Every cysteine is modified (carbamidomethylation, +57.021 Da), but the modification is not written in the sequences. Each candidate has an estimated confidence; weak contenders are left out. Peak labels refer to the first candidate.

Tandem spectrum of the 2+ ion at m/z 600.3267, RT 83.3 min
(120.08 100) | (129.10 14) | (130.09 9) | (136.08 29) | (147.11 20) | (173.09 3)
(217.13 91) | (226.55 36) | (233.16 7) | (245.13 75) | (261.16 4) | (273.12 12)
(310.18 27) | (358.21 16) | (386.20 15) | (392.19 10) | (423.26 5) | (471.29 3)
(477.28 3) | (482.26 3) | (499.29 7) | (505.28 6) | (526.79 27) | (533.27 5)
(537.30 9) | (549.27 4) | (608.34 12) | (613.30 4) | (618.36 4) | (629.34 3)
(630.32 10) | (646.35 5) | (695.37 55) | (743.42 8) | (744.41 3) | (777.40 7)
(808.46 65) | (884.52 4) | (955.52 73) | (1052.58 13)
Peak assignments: 120.08 = imm F, 217.13 = a2+, 245.13 = b2+, 955.52 = y8+, 808.46 = y7+, 695.37 = y6+, 136.08 = imm Y, 310.18 = y2+, 526.79 = y9++, 147.11 = y1+, 358.21 = int PFL, 386.20 = int LSAN, 129.10 = y1-H2O+, 1052.58 = y9+, 608.34 = y5+, 273.12 = int SAN, 392.19 = b3+, 630.32 = int PFLSAN, 130.09 = y1-NH3+, 537.30 = y4+, 233.16 = int FL-CO, 777.40 = b7+, 505.28 = b4+, 423.26 = y3+, 261.16 = int FL, 477.28 = a4+
First choice: FPFLSANIYK [confident]
PTMs: none; Monoisotopic mass: 1198.6386 Da; Error: +0.2 ppm; Intensity explained: 89%; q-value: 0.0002; Species: Fervidobacterium changbaicum

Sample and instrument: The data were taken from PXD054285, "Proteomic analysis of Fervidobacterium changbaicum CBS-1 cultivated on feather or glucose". Sample: Fervidobacterium changbaicum. The sample: strain: CBS-1; genome: CP026721. Digest: trypsin. The mass spectrometer used for acquisition was Orbitrap Exploris 480.